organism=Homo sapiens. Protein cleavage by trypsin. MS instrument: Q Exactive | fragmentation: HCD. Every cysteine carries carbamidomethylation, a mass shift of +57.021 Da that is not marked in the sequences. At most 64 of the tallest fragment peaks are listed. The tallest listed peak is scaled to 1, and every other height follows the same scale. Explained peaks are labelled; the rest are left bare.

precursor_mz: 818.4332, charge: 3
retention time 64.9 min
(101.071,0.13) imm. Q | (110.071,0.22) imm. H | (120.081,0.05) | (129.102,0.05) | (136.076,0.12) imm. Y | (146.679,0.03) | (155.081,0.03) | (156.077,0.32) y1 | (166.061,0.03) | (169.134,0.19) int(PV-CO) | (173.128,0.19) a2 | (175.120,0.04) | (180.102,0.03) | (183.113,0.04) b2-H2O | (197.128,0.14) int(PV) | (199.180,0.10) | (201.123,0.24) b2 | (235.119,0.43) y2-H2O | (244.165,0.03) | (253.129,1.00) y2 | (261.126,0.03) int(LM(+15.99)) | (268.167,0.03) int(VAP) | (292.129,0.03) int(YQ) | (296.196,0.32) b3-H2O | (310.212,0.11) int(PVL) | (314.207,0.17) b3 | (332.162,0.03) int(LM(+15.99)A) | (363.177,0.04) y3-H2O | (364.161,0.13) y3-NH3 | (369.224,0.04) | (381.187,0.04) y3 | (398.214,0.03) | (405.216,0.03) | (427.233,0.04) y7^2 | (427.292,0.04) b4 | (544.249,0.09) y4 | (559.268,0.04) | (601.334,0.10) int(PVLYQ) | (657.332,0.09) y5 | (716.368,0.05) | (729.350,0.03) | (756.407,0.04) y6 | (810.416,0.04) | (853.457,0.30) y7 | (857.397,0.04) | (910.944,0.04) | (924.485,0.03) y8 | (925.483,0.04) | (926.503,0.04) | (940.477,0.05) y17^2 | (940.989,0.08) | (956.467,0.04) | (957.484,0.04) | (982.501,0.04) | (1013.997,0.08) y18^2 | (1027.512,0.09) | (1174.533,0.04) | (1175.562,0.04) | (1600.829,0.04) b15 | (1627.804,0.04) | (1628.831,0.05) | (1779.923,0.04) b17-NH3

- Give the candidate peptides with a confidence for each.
    LSLLM(+15.99)AESLRGDQVAPVLYQPH [near certain, 99%]

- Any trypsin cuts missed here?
  The enzyme failed to cut after R10, giving a count of 1.

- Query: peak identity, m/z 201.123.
  At m/z 201.123 the ion is b2, which denotes the first 2 residues (LS), charge 1+.